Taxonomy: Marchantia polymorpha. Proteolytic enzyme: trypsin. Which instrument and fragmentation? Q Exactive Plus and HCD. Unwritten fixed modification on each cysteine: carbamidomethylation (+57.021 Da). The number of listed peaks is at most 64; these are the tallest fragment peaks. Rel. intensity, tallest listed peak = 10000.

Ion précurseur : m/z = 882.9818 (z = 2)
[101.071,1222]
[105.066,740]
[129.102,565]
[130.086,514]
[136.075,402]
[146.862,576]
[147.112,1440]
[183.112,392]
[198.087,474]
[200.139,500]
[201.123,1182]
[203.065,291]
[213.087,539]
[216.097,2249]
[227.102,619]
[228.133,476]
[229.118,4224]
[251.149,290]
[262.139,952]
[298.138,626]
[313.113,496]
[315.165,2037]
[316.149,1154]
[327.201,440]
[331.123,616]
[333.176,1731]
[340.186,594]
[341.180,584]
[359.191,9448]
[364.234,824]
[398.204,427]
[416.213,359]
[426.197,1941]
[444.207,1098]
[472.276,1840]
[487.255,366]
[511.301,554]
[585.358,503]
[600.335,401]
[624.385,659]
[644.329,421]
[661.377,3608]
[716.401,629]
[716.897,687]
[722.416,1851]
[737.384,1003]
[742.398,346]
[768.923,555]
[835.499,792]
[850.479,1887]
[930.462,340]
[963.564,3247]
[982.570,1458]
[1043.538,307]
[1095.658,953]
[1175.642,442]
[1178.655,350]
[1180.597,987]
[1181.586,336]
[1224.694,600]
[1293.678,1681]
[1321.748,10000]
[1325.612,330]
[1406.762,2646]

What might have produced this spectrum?
LDSQPELFIHIIPDK
Match confidence: 99%

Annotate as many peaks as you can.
{"imm Q": 101.07, "y1-H2O": 129.10, "y1-NH3": 130.09, "y1": 147.11, "SQ-H2O internal": 198.09, "a2": 201.12, "DS internal": 203.07, "PD internal": 213.09, "SQ internal": 216.10, "PE internal": 227.10, "b2": 229.12, "IH internal": 251.15, "y2": 262.14, "b3-H2O": 298.14, "DSQ-H2O internal": 313.11, "b3": 316.15, "DSQ internal": 331.12, "PEL internal": 340.19, "y3-H2O": 341.18, "y3": 359.19, "IHI internal": 364.23, "a4": 416.21, "b4-H2O": 426.20, "b4": 444.21, "y4": 472.28, "PELF internal": 487.26, "LFIH internal": 511.30, "y5": 585.36, "PELFI internal": 600.34, "y11^2": 661.38, "y12-H2O^2": 716.40, "y12-NH3^2": 716.90, "y6": 722.42, "y13^2": 768.92, "y7": 835.50, "b8": 930.46, "y8": 982.57, "b9": 1043.54, "y9": 1095.66, "b10": 1180.60, "y10": 1224.69, "b11": 1293.68, "y11": 1321.75, "b12": 1406.76}

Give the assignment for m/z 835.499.
m/z: 835.499 | Ion: y7 | Description: the last 7 residues (IHIIPDK), charge 1+

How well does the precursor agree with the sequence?
Calculated m/z 882.9802 implies an error of +1.8 ppm.

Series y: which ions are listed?
y1, y2, y3, y4, y5, y6, y7, y8, y9, y10, y11 and y13.

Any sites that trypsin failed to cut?
It has none.